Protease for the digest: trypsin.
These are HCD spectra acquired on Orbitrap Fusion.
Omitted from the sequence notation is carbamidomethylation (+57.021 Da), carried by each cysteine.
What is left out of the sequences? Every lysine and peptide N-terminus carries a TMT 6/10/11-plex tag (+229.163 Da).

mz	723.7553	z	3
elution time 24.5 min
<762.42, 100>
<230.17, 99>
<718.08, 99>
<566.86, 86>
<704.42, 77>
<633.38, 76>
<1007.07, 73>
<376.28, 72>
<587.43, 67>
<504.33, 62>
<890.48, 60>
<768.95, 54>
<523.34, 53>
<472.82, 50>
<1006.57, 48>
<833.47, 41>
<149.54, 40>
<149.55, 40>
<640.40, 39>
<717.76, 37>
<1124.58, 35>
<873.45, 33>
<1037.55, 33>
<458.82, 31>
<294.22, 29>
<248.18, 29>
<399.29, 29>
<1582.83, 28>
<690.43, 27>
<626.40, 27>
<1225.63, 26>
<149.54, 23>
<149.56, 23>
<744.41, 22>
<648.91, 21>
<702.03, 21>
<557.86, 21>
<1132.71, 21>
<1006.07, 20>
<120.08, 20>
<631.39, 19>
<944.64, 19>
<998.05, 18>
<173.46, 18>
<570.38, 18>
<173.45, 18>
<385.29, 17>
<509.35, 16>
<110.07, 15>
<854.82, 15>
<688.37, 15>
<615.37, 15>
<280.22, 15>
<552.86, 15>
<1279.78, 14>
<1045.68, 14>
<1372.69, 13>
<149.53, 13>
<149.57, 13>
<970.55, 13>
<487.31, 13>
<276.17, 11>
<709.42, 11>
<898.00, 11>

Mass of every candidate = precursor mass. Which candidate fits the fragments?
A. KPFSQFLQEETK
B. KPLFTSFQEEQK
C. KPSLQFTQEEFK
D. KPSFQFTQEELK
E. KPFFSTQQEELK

B

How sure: 99%
Peaks accounted for: y1 (376.28); y2 (504.33); y3 (633.38); y4 (762.42); y5 (890.48); y6 (1037.55); y7 (1124.58); y8 (1225.63); y9 (1372.69); y11 (1582.83); b1 (587.43); b1++ (294.22); b3++ (399.29); b4 (944.64); b4++ (472.82); b5 (1045.68); b5++ (523.34); b6 (1132.71); b6++ (566.86); b7 (1279.78); b7++ (640.40); b8++ (704.42); b9++ (768.95); b10++ (833.47); y2-NH3 (487.31); y3-H2O (615.37); y4-H2O (744.41); y5-NH3 (873.45); b6-H2O++ (557.86); b7-H2O++ (631.39); parent-H2O+++ (717.76); parent-NH3+++ (718.08); imm F (120.08); intact tag (230.17)